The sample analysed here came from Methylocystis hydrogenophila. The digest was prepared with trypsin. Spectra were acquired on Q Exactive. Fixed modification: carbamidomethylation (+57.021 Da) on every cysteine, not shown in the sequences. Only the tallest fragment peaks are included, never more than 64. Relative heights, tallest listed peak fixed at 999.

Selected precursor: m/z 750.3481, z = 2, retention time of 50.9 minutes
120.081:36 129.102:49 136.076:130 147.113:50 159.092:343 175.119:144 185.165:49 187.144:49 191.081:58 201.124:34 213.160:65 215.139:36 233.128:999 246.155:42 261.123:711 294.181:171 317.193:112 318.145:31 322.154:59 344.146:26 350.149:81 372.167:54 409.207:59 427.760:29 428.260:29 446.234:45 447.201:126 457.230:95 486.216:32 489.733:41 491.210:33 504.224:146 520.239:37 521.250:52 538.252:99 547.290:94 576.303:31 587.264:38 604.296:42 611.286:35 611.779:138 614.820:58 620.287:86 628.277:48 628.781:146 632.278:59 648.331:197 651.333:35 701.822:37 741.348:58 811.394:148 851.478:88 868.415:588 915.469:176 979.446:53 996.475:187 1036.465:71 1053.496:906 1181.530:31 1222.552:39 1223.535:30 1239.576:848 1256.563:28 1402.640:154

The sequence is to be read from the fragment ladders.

Neutral mass 1498.682 Da (precursor m/z 750.3481, 2+).

y ions read from the C-terminal end; the starting point is water plus a proton (19.018):
y1 175.119: +156.101 = R
y2 246.155: +71.036 = A
y3 317.193: +71.038 = A
y4 446.234: +129.041 = E
y6 648.331: +202.097 = a gap that may be A + M, or T + T (this step gives no order)
y7 811.394: +163.063 = Y
y8 868.415: +57.021 = G
y9 996.475: +128.060 = Q
y10 1053.496: +57.021 = G
y11 1239.576: +186.080 = W
y12 1402.640: +163.064 = Y
From the last y ion to the intact peptide (MH+): 97.05 = P

b series (read from the N-terminus; start 1.007, a proton):
b2 261.123: +260.116 = a gap that may be L/I + M(+15.99), or P + Y (this step gives no order)
b3 447.201: +186.078 = W
b4 504.224: +57.023 = G
b5 632.278: +128.054 = Q

So far the sequence reads PYWGQGY<gap 202.097>EAAR, with masses in place of the unread parts.

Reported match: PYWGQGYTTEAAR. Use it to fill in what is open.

202.097 Da is TT, whose residues add up to 202.095.
Calculated mass 1498.684 Da; observed 1498.682 Da.

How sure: 99%
Fragment assignments: 175.119 (y1), 246.155 (y2), 317.193 (y3), 446.234 (y4), 648.331 (y6), 811.394 (y7), 868.415 (y8), 996.475 (y9), 1053.496 (y10), 1239.576 (y11), 620.287 (y11(2+)), 1402.640 (y12), 701.822 (y12(2+)), 261.123 (b2), 447.201 (b3), 504.224 (b4), 632.278 (b5), 979.446 (y9-NH3), 489.733 (y9-H2O(2+)), 1222.552 (y11-NH3), 611.286 (y11-H2O(2+)), 611.779 (y11-NH3(2+)), 486.216 (b4-H2O), 233.128 (a2), 741.348 (precursor-H2O(2+)), 322.154 (int YW-CO), 350.149 (int YW), 372.167 (int WGQ), 136.076 (imm(Y)), 159.092 (imm(W))